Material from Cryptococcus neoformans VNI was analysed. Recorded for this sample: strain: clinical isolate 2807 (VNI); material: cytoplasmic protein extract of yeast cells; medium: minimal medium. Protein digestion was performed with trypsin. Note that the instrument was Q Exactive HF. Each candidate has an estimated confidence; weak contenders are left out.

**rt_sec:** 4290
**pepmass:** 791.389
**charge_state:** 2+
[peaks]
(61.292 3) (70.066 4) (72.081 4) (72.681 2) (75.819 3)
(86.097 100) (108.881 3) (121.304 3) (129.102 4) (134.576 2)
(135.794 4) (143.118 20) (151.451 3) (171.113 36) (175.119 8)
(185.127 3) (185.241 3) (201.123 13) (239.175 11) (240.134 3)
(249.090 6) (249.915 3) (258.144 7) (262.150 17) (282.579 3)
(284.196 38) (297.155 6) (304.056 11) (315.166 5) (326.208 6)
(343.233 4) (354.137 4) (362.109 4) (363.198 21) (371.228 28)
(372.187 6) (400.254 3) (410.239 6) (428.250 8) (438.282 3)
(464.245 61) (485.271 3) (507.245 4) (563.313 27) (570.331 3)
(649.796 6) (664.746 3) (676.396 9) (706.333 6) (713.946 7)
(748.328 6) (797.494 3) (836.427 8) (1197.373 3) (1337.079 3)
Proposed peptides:
1. GLLSGGC(+57.02)TC(+57.02)IVTTSR: 0.99
PTMs: carbamidomethylation on C7 and carbamidomethylation on C9; Theoretical neutral mass: 1580.7651 Da; Bond coverage: 12 of 14; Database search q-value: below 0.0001; Source protein: Fatty acid synthase subunit alpha, fungi type (CNAG_02100, J9VSX5); Position in protein: 270-284; Protein's organism: Cryptococcus neoformans
Peak identities:
175.119: y_1 +R
262.150: y_2 +S
363.198: y_3 +T
464.245: y_4 +T
563.313: y_5 +V
676.396: y_6 +I
836.427: y_7 +C(+57.02)
649.796: y_12 2+
706.333: y_13 2+ +L
171.113: b_2 +GL
284.196: b_3 +L
371.228: b_4 +S
428.250: b_5 +G
485.271: b_6 +G
410.239: b_5-H2O
143.118: a_2
343.233: a_4
400.254: a_5
201.123: internal-LS
240.134: internal-LSG-H2O
258.144: internal-LSG
315.166: internal-LSGG
72.081: Imm-V
86.097: Imm-L/I